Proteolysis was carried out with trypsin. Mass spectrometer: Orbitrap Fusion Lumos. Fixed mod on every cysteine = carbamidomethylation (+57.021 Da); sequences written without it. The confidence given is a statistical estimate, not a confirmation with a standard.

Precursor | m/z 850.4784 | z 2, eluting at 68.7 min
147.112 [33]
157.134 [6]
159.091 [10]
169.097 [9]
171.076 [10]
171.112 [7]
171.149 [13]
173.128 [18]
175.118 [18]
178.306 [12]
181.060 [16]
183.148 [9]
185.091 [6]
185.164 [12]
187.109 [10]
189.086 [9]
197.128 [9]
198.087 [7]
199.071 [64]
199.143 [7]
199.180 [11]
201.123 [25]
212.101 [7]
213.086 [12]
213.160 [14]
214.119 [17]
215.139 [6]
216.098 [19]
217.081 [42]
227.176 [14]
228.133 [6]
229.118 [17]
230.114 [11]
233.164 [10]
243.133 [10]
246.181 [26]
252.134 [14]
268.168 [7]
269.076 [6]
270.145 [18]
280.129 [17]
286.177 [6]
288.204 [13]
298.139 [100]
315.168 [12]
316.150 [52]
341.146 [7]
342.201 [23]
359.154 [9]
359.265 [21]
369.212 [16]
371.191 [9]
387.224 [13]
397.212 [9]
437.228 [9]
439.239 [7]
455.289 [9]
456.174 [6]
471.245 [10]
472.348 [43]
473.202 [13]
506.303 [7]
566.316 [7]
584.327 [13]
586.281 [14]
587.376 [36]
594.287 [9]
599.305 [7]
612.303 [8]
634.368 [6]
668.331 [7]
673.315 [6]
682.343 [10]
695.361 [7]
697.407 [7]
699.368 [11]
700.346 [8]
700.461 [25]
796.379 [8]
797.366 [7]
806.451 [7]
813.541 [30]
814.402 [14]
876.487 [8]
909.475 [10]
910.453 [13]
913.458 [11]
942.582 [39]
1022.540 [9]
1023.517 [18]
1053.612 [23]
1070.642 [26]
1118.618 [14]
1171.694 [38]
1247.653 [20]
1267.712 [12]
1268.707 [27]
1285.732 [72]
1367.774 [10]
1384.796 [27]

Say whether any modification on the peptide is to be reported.
No.

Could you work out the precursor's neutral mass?
In daltons, 1698.942, from (m/z − 1.00728) × 2.

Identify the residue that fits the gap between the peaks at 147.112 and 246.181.
A difference of 99.069 is observed; it matches valine (V), residue mass 99.068.

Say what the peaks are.
  147.112 y1
  246.181 y2
  359.265 y3
  472.348 y4
  587.376 y5
  700.461 y6
  813.541 y7
  942.582 y8
  1070.642 y9
  1171.694 y10
  1285.732 y11
  1384.796 y12
  217.081 b2
  316.150 b3
  1053.612 y9-NH3
  1267.712 y11-H2O
  1268.707 y11-NH3
  634.368 y11-H2O++
  1367.774 y12-NH3
  199.071 b2-H2O
  298.139 b3-H2O
  397.212 b4-H2O
  612.303 b6-H2O
  189.086 a2
  169.097 internal SV-H2O
  171.149 internal VV-CO
  185.164 internal LV-CO
  187.109 internal SV
  198.087 internal NT-H2O
  199.143 internal VV
  199.180 internal LL-CO
  201.123 internal LD-CO
  212.101 internal TQ-H2O
  213.160 internal LV
  214.119 internal VN
  215.139 internal EL-CO
  216.098 internal NT
  227.176 internal LL
  229.118 internal LD
  230.114 internal TQ
  243.133 internal EL
  286.177 internal SVV
  315.168 internal VNT
  341.146 internal TQE-H2O
  342.201 internal LLD
  359.154 internal TQE
  371.191 internal QEL
  471.245 internal ELLD
  473.202 internal NTQE

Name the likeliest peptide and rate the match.
ESVVNTQELLDLLVK (confidence 99%)

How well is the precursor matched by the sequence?
The mass error is +1.1 ppm, as the calculated m/z is 850.4775.

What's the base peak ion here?
m/z: 298.139 | Ion: b3-H2O | Description: the first 3 residues (ESV), charge 1+ after loss of water

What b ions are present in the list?
b2 and b3.